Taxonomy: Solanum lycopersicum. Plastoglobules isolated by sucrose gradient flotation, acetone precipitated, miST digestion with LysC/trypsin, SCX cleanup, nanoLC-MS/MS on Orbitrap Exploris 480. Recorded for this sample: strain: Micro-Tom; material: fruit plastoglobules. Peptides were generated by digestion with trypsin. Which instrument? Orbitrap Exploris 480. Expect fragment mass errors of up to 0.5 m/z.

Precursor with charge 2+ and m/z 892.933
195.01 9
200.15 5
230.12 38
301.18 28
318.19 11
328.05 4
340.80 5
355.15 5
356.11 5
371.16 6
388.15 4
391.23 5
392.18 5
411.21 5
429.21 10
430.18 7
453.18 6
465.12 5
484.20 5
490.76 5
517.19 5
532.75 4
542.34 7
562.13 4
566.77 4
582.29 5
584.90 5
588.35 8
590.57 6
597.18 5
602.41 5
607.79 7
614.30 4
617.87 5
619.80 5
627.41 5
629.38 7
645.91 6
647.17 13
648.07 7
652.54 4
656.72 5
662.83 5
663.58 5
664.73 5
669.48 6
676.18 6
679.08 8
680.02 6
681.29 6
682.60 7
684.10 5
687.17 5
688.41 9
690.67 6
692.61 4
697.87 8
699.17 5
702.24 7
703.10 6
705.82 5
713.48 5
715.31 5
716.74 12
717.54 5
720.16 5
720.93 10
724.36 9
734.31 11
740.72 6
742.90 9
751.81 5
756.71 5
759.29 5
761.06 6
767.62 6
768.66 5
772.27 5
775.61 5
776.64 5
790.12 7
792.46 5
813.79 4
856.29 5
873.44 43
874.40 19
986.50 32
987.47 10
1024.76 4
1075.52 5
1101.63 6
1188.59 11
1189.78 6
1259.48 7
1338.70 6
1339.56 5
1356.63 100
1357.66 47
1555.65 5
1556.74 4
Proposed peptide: TQAQPASDLPEGTQWR
Match probability: 99%
Monoisotopic mass: 1783.8489 Da | Intensity explained: 48%
Fragment ions: 230.12 b2+; 301.18 b3+; 411.21 b4-H2O+; 429.21 b4+; 629.38 y5-H2O+; 647.17 y5+; 648.07 y5+ isotope; 734.31 y13-H2O++ or y13-NH3++; 742.90 y13++; 873.44 y7+; 874.40 y7+ isotope; 986.50 y8+; 987.47 y8+ isotope; 1101.63 y9+; 1188.59 y10+; 1189.78 y10+ isotope; 1338.70 y12-H2O+; 1356.63 y12+; 1357.66 y12+ isotope; 1555.65 y14+; 1556.74 y14+ isotope